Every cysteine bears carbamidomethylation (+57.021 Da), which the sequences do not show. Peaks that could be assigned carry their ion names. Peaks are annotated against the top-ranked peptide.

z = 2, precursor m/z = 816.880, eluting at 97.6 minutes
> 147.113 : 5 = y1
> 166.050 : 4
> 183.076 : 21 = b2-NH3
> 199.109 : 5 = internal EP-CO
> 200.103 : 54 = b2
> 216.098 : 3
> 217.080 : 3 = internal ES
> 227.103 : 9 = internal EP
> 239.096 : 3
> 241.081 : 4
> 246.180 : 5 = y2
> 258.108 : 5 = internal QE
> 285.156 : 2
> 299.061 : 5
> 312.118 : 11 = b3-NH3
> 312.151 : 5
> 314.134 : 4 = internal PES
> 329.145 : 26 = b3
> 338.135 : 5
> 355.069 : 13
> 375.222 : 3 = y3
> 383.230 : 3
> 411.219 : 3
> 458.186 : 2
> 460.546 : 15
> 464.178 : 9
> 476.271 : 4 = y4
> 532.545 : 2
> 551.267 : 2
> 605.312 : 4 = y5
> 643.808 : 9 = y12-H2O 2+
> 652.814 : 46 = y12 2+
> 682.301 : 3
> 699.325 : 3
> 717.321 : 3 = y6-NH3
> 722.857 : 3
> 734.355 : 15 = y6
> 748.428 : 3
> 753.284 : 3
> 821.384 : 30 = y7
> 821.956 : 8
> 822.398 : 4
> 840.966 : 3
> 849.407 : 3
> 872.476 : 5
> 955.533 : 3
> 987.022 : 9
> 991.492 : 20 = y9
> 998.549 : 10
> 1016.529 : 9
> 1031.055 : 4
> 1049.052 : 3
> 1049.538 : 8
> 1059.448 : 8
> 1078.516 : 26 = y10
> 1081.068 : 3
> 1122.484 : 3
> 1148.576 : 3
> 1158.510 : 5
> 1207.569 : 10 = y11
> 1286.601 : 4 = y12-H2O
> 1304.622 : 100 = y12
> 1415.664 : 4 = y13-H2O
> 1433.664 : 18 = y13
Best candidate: AQEPESGLSEETQ(+0.98)VK
Confidence: very strong
Could also be: none
Chemical formula: C67H109N17O30; Share of listed intensity explained: 71%; Bond coverage: 12 of 14; Protein's organism: Homo sapiens

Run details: This sample is of Homo sapiens origin. Recorded for this sample: strain: U2OS; material: whole cell lysate; method: SILAC (light vs heavy arginine), Q Exactive Top10 DDA. Proteolysis was carried out with trypsin. Peptides were fragmented with HCD.